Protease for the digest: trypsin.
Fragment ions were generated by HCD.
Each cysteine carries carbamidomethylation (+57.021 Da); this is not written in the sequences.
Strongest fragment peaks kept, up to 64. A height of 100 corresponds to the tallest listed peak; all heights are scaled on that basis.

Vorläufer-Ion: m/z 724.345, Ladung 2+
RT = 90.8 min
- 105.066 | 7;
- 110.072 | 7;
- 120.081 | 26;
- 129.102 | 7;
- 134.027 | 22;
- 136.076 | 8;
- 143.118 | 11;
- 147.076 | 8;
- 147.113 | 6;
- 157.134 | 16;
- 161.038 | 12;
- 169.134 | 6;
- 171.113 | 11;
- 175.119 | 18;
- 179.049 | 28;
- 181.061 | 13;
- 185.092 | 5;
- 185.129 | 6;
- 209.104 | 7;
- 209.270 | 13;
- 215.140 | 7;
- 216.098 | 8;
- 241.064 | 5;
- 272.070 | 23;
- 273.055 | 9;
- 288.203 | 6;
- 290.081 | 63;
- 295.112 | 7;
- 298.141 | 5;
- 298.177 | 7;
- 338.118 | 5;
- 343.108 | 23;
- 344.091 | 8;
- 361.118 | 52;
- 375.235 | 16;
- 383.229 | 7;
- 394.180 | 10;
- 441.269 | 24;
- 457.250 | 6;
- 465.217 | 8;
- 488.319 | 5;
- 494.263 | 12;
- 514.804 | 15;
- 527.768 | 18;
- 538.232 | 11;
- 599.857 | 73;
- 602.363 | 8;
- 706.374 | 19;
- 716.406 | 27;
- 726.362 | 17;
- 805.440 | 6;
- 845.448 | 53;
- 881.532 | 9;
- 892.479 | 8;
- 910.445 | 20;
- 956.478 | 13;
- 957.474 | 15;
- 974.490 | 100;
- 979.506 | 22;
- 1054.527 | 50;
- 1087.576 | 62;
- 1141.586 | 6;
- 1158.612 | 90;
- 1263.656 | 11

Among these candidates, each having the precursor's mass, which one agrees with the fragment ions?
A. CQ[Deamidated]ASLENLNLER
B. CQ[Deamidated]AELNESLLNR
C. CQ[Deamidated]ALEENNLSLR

C; CQ[Deamidated]ALEENNLSLR.

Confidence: 0.99
Peak identities:
157.134 int AL-CO
175.119 y(1)
185.129 int AL
272.070 b(2)-H2O
273.055 b(2)-NH3
288.203 y(2)
290.081 b(2)
343.108 b(3)-H2O
344.091 b(3)-NH3
361.118 b(3)
375.235 y(3)
488.319 y(4)
602.363 y(5)
716.406 y(6)
845.448 y(7)
956.478 y(8)-H2O
957.474 y(8)-NH3
974.490 y(8)
1087.576 y(9)
1141.586 y(10)-NH3
1158.612 y(10)